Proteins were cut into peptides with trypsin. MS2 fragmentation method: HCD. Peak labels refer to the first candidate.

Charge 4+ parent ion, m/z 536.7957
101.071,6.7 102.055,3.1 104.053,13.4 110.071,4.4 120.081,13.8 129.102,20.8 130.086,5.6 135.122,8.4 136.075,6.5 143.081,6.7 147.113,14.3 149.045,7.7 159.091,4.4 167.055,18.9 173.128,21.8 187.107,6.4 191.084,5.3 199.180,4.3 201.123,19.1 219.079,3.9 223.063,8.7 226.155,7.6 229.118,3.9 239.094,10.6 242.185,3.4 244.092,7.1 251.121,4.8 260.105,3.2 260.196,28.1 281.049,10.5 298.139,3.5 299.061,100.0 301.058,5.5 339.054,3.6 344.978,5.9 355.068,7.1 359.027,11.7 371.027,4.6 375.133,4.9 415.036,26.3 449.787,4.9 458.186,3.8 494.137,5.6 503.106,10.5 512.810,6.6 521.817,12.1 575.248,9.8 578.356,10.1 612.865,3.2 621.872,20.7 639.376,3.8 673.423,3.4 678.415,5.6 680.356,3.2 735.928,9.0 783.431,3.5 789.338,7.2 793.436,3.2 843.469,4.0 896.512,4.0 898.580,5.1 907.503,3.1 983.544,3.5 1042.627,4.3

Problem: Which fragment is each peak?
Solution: 101.071 = imm. Q | 104.053 = imm. M | 129.102 = y1-H2O | 130.086 = y1-NH3 | 147.113 = y1 | 173.128 = a2 | 201.123 = b2 | 242.185 = y2-H2O | 260.196 = y2 | 375.133 = internal MQD | 449.787 = y8^2 | 458.186 = internal QDVD | 512.810 = y10-H2O^2 | 521.817 = y10^2 | 575.248 = b5 | 578.356 = y11^2 | 612.865 = y12-H2O^2 | 621.872 = y12^2 | 639.376 = internal PKLKGD | 673.423 = y6 | 678.415 = y13^2 | 735.928 = y14^2 | 789.338 = b7 | 1042.627 = y10

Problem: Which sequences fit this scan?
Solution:
  ISMQDVDLSLGSPKLKGDIK (0.99)